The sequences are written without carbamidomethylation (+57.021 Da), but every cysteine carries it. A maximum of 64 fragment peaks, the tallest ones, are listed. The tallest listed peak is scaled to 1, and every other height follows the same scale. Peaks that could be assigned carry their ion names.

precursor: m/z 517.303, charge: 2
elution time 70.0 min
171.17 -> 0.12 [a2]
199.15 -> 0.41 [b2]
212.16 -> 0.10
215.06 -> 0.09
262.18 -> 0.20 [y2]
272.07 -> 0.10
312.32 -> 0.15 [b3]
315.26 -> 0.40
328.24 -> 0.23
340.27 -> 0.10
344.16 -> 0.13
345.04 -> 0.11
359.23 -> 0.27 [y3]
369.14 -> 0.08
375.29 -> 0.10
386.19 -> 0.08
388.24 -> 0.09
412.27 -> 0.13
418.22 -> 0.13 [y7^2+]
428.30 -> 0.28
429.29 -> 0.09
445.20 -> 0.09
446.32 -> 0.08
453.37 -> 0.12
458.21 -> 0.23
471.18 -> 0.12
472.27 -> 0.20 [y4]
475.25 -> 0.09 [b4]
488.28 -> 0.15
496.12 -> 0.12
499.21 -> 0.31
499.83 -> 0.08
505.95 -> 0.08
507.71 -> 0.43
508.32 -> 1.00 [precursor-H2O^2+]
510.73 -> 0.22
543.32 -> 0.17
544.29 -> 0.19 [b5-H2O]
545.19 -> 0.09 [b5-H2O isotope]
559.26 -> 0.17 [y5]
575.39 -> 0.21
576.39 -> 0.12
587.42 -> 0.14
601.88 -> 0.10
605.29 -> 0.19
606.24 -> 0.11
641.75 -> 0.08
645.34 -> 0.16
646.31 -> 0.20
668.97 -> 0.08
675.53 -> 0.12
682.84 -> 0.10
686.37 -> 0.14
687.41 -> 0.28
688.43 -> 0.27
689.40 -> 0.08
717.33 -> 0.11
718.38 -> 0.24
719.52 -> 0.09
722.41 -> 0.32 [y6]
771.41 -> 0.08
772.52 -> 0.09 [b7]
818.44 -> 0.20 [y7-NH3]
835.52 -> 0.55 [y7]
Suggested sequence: VVIYSLPSR
Conf.: 99%
Explained intensity: 37%
Bond coverage: 6 of 8
Protein's organism: Prymnesium parvum
Neutral mass: 1032.591 Da

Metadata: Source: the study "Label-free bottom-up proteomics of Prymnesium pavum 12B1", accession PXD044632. Sample from Prymnesium parvum. Conditions of this sample: strain: 12B1; material: lyophilized cell pellet; extract: tryptic peptides (urea/SDS lysate). Enzymatic digestion was performed using trypsin. Fragmentation was carried out by CID, with Orbitrap Fusion as the instrument. Fragment masses are of low resolution, good to about 0.5 m/z.